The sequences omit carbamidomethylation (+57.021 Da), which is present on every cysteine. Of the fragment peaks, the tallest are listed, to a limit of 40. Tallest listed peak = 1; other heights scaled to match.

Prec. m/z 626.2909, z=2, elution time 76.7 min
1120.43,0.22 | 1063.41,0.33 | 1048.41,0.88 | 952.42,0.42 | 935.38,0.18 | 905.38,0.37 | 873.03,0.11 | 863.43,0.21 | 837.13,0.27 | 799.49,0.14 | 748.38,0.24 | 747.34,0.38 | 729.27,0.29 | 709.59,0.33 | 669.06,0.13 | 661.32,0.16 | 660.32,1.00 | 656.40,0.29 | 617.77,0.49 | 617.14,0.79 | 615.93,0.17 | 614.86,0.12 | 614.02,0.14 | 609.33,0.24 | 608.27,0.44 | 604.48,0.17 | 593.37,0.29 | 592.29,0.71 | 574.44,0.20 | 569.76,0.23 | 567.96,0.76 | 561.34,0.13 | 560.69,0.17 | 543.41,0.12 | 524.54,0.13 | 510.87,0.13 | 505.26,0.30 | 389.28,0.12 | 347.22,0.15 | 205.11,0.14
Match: FLDESPSESAGL, probability 0.90
Share of listed intensity explained: 43%
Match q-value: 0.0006
Precursor neutral mass: 1250.567 Da
Residues the ladder does not order: F1-E4, P6-E8, S9-A10
Marked peaks:
m/z 660.32: y_7
m/z 617.14: precursor-18^2
m/z 592.29: b_5
m/z 747.34: y_8
m/z 905.38: b_8
m/z 1063.41: b_10
m/z 505.26: b_4
m/z 593.37: b_5 13C
m/z 729.27: y_8-18
m/z 748.38: y_8 13C
m/z 1120.43: b_11
m/z 661.32: y_7 13C
m/z 347.22: y_4

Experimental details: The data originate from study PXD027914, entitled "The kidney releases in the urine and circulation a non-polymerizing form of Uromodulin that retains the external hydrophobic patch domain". Organism: Homo sapiens. Sample conditions: method: Orbitrap Fusion Lumos, chymotrypsin digest, CID. The protease here was chymotrypsin. Fragmentation by CID. Expect fragment mass errors of up to 0.5 m/z.